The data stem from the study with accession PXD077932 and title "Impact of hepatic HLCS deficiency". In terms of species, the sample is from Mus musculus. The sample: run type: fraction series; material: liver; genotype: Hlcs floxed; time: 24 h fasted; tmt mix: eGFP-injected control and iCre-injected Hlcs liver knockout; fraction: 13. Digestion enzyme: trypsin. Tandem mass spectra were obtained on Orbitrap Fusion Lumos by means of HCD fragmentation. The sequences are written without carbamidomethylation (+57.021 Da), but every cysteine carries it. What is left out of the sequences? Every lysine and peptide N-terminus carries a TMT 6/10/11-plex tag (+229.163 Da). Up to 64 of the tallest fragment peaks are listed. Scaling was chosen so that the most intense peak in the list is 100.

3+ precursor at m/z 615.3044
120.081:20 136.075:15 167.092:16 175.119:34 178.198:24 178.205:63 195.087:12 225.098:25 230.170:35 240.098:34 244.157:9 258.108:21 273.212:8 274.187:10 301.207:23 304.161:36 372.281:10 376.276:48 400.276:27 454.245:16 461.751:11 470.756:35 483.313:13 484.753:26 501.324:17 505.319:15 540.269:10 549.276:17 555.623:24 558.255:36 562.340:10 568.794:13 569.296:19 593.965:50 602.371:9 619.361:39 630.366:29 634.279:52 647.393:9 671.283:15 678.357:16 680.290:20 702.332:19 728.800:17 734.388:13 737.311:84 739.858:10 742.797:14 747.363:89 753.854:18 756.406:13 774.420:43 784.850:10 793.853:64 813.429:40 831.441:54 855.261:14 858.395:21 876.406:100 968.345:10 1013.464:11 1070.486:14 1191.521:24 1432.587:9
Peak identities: no assignments
Call: not identified